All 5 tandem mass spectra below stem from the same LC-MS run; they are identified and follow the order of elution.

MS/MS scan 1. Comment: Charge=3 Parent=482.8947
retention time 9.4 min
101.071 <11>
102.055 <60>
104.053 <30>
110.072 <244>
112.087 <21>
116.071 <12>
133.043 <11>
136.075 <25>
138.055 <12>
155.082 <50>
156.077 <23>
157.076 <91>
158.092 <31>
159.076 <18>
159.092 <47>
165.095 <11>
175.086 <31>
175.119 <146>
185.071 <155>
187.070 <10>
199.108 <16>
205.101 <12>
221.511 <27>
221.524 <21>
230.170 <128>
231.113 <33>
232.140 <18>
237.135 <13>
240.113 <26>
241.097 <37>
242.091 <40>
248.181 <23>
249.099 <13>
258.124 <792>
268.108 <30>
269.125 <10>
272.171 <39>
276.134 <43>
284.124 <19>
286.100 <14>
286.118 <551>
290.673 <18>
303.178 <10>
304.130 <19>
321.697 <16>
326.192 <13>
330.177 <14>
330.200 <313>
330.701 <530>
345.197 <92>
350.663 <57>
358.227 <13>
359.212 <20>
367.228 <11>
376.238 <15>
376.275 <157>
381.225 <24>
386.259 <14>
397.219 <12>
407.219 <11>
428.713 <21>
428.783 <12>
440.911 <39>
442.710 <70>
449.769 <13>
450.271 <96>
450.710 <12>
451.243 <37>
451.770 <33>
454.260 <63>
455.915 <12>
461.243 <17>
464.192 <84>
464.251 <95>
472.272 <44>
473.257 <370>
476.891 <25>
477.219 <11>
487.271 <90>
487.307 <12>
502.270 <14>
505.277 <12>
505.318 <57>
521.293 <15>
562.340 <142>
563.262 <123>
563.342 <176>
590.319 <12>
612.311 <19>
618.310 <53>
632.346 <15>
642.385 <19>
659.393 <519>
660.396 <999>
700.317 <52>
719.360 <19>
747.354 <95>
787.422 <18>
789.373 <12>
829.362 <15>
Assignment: (+229.16)-EQMEHVC(+57.02)ER
ID confidence: probable
Annotation: [(101.071, "imm(Q)"), (102.055, "imm(E)"), (104.053, "imm(M)"), (110.072, "imm(H)"), (112.087, "imm(R-NH3)"), (133.043, "imm(C(cam))"), (158.092, "y1-NH3"), (175.119, "y1"), (230.170, "intact tag"), (350.663, "y5 2+"), (359.212, "b1"), (442.710, "b5 2+"), (464.192, "y3"), (476.891, "prec-H2O 3+"), (477.219, "prec-NH3 3+"), (487.271, "b2"), (563.262, "y4"), (590.319, "a3"), (618.310, "b3"), (700.317, "y5"), (719.360, "a4"), (747.354, "b4"), (829.362, "y6")]

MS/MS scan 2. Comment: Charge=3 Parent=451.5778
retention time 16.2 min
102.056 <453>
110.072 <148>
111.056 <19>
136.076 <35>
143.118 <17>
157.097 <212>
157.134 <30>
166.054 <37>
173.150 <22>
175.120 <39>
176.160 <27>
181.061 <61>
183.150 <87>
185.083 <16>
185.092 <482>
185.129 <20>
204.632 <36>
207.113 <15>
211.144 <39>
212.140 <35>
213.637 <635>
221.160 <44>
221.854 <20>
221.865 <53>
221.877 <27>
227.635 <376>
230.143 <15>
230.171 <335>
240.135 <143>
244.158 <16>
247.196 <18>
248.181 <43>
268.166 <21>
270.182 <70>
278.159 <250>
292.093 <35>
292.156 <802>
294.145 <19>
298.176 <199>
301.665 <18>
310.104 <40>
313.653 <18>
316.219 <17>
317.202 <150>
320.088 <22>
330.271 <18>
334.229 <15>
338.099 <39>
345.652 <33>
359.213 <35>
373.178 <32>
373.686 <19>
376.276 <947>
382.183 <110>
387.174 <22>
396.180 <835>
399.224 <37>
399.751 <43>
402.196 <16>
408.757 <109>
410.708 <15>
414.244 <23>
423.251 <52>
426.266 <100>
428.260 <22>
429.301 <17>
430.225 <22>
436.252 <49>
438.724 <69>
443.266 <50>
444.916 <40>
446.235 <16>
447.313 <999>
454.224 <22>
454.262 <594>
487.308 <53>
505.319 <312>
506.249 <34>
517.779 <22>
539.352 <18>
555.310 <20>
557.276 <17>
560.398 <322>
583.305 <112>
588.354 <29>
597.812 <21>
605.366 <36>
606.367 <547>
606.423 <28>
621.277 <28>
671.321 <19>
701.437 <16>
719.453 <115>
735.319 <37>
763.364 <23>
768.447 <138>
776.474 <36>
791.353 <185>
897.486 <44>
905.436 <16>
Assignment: (+229.16)-EM(+15.99)DNIEK(+229.16)
ID confidence: probable
Annotation: [(102.056, "imm(E)"), (230.171, "intact tag"), (244.158, "y2-H2O 2+"), (359.213, "b1"), (376.276, "y1"), (487.308, "y2-H2O"), (505.319, "y2"), (506.249, "b2"), (557.276, "b3-CH4SO"), (621.277, "b3"), (671.321, "b4-CH4SO"), (735.319, "b4")]

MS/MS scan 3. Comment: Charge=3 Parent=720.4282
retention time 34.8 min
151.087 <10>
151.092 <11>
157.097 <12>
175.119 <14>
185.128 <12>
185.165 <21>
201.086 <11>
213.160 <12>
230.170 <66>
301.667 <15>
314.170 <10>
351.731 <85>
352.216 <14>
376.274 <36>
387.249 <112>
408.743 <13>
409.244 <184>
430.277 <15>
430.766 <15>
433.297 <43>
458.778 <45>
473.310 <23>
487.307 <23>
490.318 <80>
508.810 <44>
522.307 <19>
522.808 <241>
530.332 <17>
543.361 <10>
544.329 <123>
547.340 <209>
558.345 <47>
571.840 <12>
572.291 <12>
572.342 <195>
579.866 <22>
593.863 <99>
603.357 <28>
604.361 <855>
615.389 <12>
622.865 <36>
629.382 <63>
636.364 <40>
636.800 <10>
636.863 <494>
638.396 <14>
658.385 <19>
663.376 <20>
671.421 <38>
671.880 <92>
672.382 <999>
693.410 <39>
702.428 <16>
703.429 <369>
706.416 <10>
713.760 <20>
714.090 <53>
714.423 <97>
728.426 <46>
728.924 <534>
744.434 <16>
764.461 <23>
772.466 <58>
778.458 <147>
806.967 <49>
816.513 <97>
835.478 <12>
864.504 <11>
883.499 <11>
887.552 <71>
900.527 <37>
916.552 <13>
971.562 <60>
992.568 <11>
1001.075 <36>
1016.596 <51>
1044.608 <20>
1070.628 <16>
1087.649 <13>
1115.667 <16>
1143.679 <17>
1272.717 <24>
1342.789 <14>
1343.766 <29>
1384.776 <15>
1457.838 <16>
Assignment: (+229.16)-K(+229.16)DDVQVEALVGGGGK(+229.16)
ID confidence: confident
Annotation: [(157.097, "internal VG"), (185.128, "internal AL"), (185.165, "internal LV-CO"), (201.086, "internal EA"), (213.160, "internal LV"), (230.170, "intact tag"), (314.170, "internal EAL"), (351.731, "b2 2+"), (352.216, "y6 2+"), (376.274, "y1"), (409.244, "b3 2+"), (433.297, "y2"), (458.778, "b4 2+"), (490.318, "y3"), (522.808, "b5 2+"), (547.340, "y4"), (572.342, "b6 2+"), (604.361, "y5"), (636.863, "b7 2+"), (663.376, "b8-H2O 2+"), (672.382, "b8 2+"), (703.429, "y6"), (714.423, "prec-H2O 3+"), (728.924, "b9 2+"), (778.458, "b10 2+"), (806.967, "b11 2+"), (816.513, "y7"), (835.478, "b12 2+"), (883.499, "b14-H2O 2+"), (887.552, "y8"), (916.552, "b4"), (1016.596, "y9"), (1044.608, "b5"), (1115.667, "y10"), (1143.679, "b6"), (1272.717, "b7"), (1342.789, "y12"), (1343.766, "b8")]

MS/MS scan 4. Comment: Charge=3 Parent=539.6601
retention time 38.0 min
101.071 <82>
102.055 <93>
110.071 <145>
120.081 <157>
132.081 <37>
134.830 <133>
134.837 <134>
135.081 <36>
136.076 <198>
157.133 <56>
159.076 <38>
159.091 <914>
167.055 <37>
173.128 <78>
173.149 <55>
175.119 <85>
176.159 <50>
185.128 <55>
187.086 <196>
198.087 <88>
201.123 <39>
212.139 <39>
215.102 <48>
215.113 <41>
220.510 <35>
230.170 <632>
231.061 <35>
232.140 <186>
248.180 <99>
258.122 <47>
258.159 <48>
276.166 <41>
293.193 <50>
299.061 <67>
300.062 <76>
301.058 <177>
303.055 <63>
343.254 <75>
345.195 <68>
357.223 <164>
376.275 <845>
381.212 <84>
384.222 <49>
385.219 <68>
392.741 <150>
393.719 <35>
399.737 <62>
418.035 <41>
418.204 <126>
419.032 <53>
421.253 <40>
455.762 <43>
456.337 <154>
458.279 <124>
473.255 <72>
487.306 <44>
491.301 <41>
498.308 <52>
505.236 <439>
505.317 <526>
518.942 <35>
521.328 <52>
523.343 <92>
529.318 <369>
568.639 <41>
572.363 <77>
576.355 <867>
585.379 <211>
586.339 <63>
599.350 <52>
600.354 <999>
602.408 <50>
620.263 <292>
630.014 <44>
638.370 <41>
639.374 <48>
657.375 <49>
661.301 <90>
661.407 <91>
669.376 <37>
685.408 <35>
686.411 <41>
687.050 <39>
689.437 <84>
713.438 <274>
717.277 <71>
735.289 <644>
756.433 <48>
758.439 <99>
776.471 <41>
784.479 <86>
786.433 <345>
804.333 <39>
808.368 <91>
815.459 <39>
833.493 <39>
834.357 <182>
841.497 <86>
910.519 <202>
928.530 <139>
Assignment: (+229.16)-ILEQAGSIAEK(+229.16)
ID confidence: confident
Annotation: [(101.071, "imm(Q)"), (102.055, "imm(E)"), (230.170, "intact tag"), (343.254, "b1"), (376.275, "y1"), (456.337, "b2"), (487.306, "y2-H2O"), (505.317, "y2"), (576.355, "y3"), (585.379, "b3"), (689.437, "y4"), (713.438, "b4"), (776.471, "y5"), (784.479, "b5"), (833.493, "y6"), (841.497, "b6"), (910.519, "b7-H2O"), (928.530, "b7")]
Probable second peptide in the scan: (+229.16)-DIAAWVDDSGEGR (3+, m/z 540.60): y1 175.119, y2 232.140, y4 418.204, b2 458.279, y5 505.236, b3 529.318, b4 600.354, y6 620.263, y7 735.289, b5 786.433, y8 834.357

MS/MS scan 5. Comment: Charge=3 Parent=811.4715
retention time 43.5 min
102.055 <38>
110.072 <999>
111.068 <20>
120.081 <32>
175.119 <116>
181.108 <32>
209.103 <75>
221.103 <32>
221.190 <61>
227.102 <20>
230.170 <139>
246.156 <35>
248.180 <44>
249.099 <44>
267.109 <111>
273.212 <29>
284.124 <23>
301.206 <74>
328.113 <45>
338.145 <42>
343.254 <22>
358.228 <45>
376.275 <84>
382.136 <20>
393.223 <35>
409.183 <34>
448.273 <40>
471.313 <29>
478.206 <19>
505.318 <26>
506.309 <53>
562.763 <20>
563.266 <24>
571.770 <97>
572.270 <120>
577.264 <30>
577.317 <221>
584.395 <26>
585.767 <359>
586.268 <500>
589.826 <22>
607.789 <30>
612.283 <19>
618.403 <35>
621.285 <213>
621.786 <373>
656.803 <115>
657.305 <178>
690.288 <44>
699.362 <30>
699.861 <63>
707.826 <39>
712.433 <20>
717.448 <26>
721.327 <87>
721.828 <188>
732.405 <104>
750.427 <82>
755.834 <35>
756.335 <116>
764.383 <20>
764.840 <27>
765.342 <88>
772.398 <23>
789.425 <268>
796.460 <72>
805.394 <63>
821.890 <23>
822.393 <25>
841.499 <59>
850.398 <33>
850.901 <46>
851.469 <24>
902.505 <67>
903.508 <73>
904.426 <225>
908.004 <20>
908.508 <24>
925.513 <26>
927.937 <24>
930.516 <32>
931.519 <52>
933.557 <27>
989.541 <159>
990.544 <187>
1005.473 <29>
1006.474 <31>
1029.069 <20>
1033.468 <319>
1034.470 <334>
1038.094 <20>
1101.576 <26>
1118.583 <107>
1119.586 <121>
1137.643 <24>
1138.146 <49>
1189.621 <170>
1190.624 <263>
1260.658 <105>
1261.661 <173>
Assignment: (+229.16)-QLLAADGK(+229.16)EDMAIIEK(+229.16)
ID confidence: probable
Annotation: [(102.055, "imm(E)"), (230.170, "intact tag"), (358.228, "b1"), (376.275, "y1"), (471.313, "b2"), (505.318, "y2"), (584.395, "b3"), (618.403, "y3"), (750.427, "b10 2+"), (796.460, "y10 2+"), (841.499, "b6"), (851.469, "b12 2+"), (908.004, "b13 2+"), (908.508, "b13 2+ M+1"), (933.557, "y6"), (1029.069, "b15 2+"), (1038.094, "y15 2+")]

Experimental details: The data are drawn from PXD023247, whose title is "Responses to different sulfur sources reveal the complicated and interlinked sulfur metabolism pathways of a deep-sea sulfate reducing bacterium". Biological source: Oceanidesulfovibrio marinus. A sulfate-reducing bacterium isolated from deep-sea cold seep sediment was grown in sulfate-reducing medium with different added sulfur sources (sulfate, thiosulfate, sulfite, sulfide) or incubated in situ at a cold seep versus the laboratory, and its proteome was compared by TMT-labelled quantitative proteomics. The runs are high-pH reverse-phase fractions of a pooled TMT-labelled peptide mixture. Sample conditions: run type: fraction series; strain: CS1; material: cells. Cleaved with trypsin. Fragmentation: HCD; instrument: Q Exactive Plus.